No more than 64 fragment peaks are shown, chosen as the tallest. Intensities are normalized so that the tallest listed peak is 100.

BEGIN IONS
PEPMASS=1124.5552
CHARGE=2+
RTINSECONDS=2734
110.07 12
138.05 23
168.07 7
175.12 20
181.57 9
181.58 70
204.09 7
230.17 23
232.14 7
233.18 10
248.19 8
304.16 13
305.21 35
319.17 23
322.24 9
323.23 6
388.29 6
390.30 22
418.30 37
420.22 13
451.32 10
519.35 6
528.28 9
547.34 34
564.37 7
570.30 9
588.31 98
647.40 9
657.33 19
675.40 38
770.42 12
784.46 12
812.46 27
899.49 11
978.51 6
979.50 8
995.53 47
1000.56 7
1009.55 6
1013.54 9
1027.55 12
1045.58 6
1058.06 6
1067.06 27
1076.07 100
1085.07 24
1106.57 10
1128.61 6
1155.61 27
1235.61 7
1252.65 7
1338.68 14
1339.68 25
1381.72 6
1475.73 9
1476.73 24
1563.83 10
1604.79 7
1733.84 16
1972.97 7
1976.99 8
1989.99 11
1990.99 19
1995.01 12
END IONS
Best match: (tmtpro)-LEQHSQQPQLS(ph)PATSGR, 99%
Precursor mass error: -0.5 ppm | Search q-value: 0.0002 | Organism: Mus musculus | Order not fixed by the main ion series: Q9-S11, P12-A13
Fragment annotation:
immonium H: 110.07
y1: 175.12
y2: 232.14
tag ion: 305.21
y3: 319.17
a1: 390.30
b1: 418.30
y4: 420.22
a2: 519.35
b2: 547.34
y6-18: 570.30
y6: 588.31
a3: 647.40
y7-98: 657.33
b3: 675.40
y8-98: 770.42
a4: 784.46
b4: 812.46
b5: 899.49
y10-98: 995.53
b6: 1027.55
b7: 1155.61
b8: 1252.65
y13-98: 1338.68
y14-98: 1475.73

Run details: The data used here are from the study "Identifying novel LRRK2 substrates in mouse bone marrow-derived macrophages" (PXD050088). The sample was taken from Mus musculus. Sample conditions: material: bone marrow-derived macrophages. The digestion used trypsin. Acquired on Orbitrap Eclipse with HCD.